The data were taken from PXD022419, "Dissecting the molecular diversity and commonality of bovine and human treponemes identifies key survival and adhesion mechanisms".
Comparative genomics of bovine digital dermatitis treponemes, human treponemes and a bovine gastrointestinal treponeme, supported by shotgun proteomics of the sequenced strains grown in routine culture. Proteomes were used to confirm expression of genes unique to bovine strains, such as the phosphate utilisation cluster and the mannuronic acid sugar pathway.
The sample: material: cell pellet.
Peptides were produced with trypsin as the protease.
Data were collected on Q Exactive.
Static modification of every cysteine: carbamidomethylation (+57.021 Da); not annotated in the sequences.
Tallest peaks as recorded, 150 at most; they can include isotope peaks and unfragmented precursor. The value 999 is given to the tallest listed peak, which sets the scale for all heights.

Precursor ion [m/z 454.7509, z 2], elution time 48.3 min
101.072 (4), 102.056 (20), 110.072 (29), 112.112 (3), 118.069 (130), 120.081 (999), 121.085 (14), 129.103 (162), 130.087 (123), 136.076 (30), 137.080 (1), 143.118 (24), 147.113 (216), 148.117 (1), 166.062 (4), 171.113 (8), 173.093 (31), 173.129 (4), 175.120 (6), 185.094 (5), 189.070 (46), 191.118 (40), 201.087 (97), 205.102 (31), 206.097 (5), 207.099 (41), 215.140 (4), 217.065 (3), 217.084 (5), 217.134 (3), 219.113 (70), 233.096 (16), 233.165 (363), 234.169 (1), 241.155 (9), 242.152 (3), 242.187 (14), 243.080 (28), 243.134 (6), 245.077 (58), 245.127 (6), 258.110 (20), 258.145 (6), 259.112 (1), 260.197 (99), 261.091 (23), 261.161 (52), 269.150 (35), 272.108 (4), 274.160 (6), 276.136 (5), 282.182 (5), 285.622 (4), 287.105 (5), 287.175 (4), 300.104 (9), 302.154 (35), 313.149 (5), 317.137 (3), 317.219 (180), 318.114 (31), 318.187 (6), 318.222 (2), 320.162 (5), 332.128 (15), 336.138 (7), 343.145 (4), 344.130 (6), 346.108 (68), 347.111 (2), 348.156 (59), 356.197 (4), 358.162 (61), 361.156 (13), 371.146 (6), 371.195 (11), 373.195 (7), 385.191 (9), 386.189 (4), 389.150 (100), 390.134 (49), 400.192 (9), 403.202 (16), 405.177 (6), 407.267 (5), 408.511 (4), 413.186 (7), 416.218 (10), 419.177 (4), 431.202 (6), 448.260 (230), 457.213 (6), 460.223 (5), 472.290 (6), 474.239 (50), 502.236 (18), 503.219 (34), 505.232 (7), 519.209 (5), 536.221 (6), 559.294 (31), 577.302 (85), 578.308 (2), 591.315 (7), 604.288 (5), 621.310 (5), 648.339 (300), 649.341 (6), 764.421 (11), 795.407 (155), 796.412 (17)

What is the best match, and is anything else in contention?
LFAEMGLK
Confidence: high, 99%

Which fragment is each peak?
120.081: immonium F, 233.165: a2, 648.339: y6, 448.260: y4, 147.113: y1, 317.219: y3, 129.103: y1-H2O, 795.407: y7, 130.087: y1-NH3, 389.150: int(AEMG), 260.197: y2, 201.087: int(AE), 577.302: y5, 219.113: int(FA), 348.156: int(FAE), 261.161: b2, 189.070: int(MG), 191.118: int(FA-CO), 302.154: int(MGL), 318.114: int(EMG), 559.294: y5-H2O, 173.093: int(AE-CO), 243.080: int(EM-H2O), 143.118: int(GL-CO), 261.091: int(EM), 102.056: immonium E, 796.412: y7 iso1, 233.096: int(EM-CO), 332.128: int(AEM), 121.085: immonium F iso1, 242.187: y2-H2O, 300.104: int(EMG-H2O), 171.113: int(GL), 649.341: y6 iso1, 318.222: y3 iso1, 578.308: y5 iso1, 148.117: y1 iso1, 234.169: a2 iso1

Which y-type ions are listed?
y1, y2, y3, y4, y5, y6 and y7.

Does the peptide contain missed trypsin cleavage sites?
The peptide contains none.

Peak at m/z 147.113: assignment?
The signal at m/z 147.113 is annotated y1: the last residue (K), charge 1+.

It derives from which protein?
6-phospho-beta-glucosidase (bglA, A0A0B7GVP2, Treponema phagedenis), residues 72 to 79.